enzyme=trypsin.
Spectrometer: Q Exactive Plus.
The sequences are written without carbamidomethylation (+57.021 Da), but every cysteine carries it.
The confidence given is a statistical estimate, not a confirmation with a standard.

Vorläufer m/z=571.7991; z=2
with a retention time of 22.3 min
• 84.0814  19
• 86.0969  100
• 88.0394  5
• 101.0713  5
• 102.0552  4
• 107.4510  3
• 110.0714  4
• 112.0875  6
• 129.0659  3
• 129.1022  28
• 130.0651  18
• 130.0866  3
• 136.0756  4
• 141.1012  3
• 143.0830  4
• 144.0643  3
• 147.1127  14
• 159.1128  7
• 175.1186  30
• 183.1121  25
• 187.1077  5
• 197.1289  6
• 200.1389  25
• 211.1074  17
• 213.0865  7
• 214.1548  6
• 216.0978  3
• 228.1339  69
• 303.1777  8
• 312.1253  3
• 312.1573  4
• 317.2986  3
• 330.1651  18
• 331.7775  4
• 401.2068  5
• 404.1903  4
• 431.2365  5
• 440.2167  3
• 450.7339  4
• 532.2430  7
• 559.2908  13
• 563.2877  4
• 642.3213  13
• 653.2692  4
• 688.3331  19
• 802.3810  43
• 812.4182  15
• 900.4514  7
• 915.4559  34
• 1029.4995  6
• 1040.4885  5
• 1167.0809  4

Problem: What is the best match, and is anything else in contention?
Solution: LNLNEQQQR - secure, 99%

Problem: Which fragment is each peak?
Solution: {"86.0969": "immonium L/I", "101.0713": "immonium Q", "102.0552": "immonium E", "112.0875": "immonium R-NH3", "175.1186": "y1", "200.1389": "a2", "211.1074": "b2-NH3", "228.1339": "b2", "303.1777": "y2", "431.2365": "y3", "559.2908": "y4", "563.2877": "precursor-NH3²⁺", "688.3331": "y5", "802.3810": "y6", "915.4559": "y7", "1029.4995": "y8"}

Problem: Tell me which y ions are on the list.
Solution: y1, y2, y3, y4, y5, y6, y7 and y8.

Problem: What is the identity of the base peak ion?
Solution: m/z: 86.0969 | Ion: immonium L/I | Description: the immonium ion of leucine or isoleucine

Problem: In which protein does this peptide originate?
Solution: FHA domain-containing protein (TGGT1_202840, S7UVL8), residues 338 to 346.

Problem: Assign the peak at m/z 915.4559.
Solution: That peak, m/z 915.4559, is y7: the last 7 residues (LNEQQQR), charge 1+.